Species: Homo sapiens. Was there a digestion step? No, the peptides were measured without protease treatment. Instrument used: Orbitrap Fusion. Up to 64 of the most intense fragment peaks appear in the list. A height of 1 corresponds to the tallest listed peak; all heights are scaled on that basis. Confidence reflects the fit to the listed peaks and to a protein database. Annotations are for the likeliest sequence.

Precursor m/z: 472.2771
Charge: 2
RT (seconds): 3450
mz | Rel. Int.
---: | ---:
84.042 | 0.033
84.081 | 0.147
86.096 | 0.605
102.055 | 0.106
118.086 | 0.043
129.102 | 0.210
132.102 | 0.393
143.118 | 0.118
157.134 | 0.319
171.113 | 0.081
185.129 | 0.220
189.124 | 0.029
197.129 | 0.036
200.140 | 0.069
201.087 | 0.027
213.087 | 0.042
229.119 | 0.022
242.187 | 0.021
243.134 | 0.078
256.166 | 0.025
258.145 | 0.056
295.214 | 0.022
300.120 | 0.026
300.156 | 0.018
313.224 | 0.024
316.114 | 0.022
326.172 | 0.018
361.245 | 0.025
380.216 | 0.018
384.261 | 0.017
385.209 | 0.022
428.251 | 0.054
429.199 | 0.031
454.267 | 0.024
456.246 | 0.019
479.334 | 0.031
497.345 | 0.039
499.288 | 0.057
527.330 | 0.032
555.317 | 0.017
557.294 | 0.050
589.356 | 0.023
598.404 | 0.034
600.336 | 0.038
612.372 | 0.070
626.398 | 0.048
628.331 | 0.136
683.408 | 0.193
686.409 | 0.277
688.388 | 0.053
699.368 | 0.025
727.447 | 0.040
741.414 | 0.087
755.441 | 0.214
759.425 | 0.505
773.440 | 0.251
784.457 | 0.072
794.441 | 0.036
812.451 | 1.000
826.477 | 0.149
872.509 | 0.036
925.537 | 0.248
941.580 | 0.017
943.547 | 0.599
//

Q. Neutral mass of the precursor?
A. Subtract 1.00728 from the m/z and multiply the result by 2: 942.540 Da.

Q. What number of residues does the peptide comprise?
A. 9 amino acid residues.

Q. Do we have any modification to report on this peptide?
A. No modification to report.

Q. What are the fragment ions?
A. imm(K-17) 84.081, imm(L/I) 86.096, imm(E) 102.055, y1 132.102, a2 157.134, b2 185.129, internal-AK 200.140, internal-AE 201.087, internal-ID 229.119, internal-KI 242.187, y2-18 243.134, b3 256.166, internal-IDA 300.156, internal-LAK 313.224, internal-DAE 316.114, y7^2 380.216, b4 384.261, internal-AKID 428.251, y4-18 429.199, b5-18 479.334, b5 497.345, b6 612.372, b7 683.408, y6 688.388, y7-18 741.414, y7 759.425, a8 784.457, b8-18 794.441, b8 812.451, y8 872.509, p 943.547

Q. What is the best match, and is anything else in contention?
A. ALAKIDAEL, very strong, 99%

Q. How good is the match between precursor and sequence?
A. +1.1 ppm, based on a calculated m/z of 472.2766.